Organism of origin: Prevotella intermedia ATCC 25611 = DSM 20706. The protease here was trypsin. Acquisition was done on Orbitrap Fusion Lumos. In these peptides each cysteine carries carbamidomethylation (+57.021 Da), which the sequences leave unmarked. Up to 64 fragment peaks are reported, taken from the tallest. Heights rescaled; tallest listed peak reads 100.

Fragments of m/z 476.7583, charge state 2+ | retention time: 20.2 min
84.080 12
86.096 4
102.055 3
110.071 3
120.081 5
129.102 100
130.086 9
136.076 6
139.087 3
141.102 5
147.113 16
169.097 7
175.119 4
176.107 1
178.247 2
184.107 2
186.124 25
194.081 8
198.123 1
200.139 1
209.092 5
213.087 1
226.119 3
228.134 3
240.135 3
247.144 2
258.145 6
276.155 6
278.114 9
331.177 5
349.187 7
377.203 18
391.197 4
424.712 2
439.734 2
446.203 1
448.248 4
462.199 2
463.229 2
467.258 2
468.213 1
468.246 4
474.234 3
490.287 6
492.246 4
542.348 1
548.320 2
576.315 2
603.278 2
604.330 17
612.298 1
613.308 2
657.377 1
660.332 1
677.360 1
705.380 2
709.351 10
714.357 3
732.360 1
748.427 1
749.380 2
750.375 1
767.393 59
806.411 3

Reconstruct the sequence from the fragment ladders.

For the precursor at m/z 476.7583 in charge state 2+, the neutral mass is 951.502 Da.

y series, C-terminal residue first, counted from water plus a proton (19.018):
y1 147.113: +128.095 = K
y2 276.155: +129.042 = E
y3 377.203: +101.048 = T
y4 490.287: +113.084 = L/I
y5 604.330: +114.043 = N
y6 767.393: +163.063 = Y
What is left from the last y ion to MH+: 185.12 = a gap that fits G + K (order open)

b series | from N-terminus | start H+ (1.007):
b2 186.124: +185.117 = a gap that fits G + K (order open)
b3 349.187: +163.063 = Y
b4 463.229: +114.042 = N
b5 576.315: +113.086 = L/I
b6 677.360: +101.045 = T
b7 806.411: +129.051 = E
From the last b ion up to MH+ less water: 128.09 = K

Result: [185.117 Da]YNLTEK, incomplete where a mass is shown. Read L as L or I.

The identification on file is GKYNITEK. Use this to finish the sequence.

The gap of 185.117 is GK, calculated 185.116.
The peptide's calculated mass is 951.503 Da.

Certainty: 99%
Fragment assignments:
| m/z | ion |
|---|---|
| 147.113 | y1 |
| 276.155 | y2 |
| 377.203 | y3 |
| 490.287 | y4 |
| 604.330 | y5 |
| 767.393 | y6 |
| 448.248 | y7^2+ |
| 186.124 | b2 |
| 349.187 | b3 |
| 463.229 | b4 |
| 576.315 | b5 |
| 677.360 | b6 |
| 806.411 | b7 |
| 129.102 | y1-H2O |
| 130.086 | y1-NH3 |
| 258.145 | y2-H2O |
| 749.380 | y6-H2O |
| 439.734 | y7-NH3^2+ |
| 169.097 | b2-NH3 |
| 331.177 | b3-H2O |
| 446.203 | b4-NH3 |
| 660.332 | b6-NH3 |
| 548.320 | a5 |
| 468.246 | prec-NH3^2+ |
| 200.139 | int. NI-CO |
| 228.134 | int. NI |
| 278.114 | int. YN |
| 391.197 | int. YNI |
| 492.246 | int. YNIT |
| 84.080 | immonium K-NH3 |
| 86.096 | immonium L/I |
| 102.055 | immonium E |
| 136.076 | immonium Y |